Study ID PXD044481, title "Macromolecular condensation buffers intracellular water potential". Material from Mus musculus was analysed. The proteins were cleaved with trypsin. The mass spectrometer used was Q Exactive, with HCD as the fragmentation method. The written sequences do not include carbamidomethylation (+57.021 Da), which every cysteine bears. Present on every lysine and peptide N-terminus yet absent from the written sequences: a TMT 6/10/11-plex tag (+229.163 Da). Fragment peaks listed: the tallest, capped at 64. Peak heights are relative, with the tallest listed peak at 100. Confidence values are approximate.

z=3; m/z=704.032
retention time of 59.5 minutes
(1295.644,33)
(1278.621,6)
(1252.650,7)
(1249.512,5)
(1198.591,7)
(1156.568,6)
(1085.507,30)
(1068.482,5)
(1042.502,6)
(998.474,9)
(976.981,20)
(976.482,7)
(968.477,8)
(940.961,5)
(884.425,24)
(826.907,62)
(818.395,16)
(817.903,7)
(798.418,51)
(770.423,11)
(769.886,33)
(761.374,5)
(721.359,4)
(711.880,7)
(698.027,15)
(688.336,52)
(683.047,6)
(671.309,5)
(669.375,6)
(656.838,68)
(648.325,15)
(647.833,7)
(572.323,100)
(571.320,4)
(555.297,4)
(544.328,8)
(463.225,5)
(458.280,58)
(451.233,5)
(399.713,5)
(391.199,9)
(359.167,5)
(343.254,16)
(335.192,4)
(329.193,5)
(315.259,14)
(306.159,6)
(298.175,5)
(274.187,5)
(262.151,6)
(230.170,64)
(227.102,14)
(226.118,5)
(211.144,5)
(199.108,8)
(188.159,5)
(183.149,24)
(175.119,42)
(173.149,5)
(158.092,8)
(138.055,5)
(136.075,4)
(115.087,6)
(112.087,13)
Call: LDNPEPISNGRPQSNSR (99%)
Modifications: only the fixed ones; Monoisotopic mass: 2109.0766 Da; Intensity explained: 86%; Bond coverage: 10 of 16; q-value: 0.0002; Source protein: Presenilin-1 (Psen1, P49769); Location: 44-60; Measured neutral mass: 2109.074 Da; Order taken from the database: P6-N9, G10-R11, P12-Q13, S14-N15
Interpreted peaks:
112.087 → imm R-NH3
158.092 → y1-NH3
175.119 → y1
183.149 → int. PI-CO
199.108 → int. PE-CO
211.144 → int. PI
226.118 → int. PQ
227.102 → int. PE
230.170 → intact tag
262.151 → y2
298.175 → int. PIS
315.259 → a1
343.254 → b1
359.167 → y3-NH3
451.233 → y8^2+
458.280 → b2
463.225 → y4
544.328 → a3
555.297 → b3-NH3
572.323 → b3
647.833 → y12-H2O^2+
648.325 → y12-NH3^2+
656.838 → y12^2+
669.375 → b4
671.309 → y6-NH3
688.336 → y6
698.027 → prec-H2O^3+
711.880 → b11^2+
721.359 → y13^2+
761.374 → y14-NH3^2+
769.886 → y14^2+
770.423 → a5
798.418 → b5
817.903 → y15-H2O^2+
818.395 → y15-NH3^2+
826.907 → y15^2+
884.425 → y16^2+
998.474 → y9-NH3
1085.507 → y10-NH3
1198.591 → y11-NH3
1295.644 → y12-NH3